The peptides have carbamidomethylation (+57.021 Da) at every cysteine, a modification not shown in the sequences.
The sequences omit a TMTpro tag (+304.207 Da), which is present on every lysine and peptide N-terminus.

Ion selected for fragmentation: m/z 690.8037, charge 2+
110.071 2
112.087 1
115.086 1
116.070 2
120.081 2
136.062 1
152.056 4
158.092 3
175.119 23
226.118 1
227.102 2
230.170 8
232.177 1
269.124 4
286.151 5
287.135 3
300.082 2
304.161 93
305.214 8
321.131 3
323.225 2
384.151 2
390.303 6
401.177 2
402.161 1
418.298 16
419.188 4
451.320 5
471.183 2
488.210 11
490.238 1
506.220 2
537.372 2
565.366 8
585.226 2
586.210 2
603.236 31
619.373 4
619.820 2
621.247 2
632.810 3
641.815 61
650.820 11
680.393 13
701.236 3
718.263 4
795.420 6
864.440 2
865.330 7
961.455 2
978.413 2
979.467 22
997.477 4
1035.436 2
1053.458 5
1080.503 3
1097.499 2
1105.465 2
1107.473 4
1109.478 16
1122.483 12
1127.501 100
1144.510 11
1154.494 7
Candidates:
#1 LFDDS(ph)DER [firm]
Modifications: phosphorylation on S5
Molecular formula: C49[13C]7H87N12[15N]2O24P
Mass error: -0.2 ppm
Intensity explained: 57%
Bonds covered: 7 of 7
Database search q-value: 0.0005
Species: Mus musculus
Measured neutral mass: 1379.593 Da
Order taken from the database: none
Explained peaks:
| m/z | ion |
|---|---|
| 304.16 | y2 |
| 641.82 | parent-H3PO4++ |
| 603.24 | y5-H3PO4 |
| 175.12 | y1 |
| 979.47 | b6-H3PO4 |
| 418.30 | b1 |
| 680.39 | b3 |
| 488.21 | y4-H3PO4 |
| 565.37 | b2 |
| 305.21 | cleaved tag |
| 865.33 | y7-H3PO4 |
| 390.30 | a1 |
| 795.42 | b4 |
| 286.15 | y2-H2O |
| 419.19 | y3 |
| 718.26 | y6-H3PO4 |
| 287.14 | y2-NH3 |
| 158.09 | y1-NH3 |
| 120.08 | F immonium |
| 864.44 | b5-H3PO4 |
| 401.18 | y3-H2O |
| 537.37 | a2 |
| 112.09 | R-NH3 immonium |
| 402.16 | y3-NH3 |

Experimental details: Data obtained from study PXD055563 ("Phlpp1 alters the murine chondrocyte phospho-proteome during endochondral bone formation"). This sample is of Mus musculus origin. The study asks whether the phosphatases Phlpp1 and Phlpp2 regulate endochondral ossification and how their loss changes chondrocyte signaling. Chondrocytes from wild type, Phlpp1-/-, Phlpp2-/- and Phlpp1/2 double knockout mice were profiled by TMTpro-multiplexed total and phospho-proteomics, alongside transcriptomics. Sample details: material: chondrocytes; extract: phosphopeptide enriched (Fe-NTA); fraction: 02. Peptides were produced with trypsin as the protease. Analysis was carried out on Orbitrap Fusion Lumos.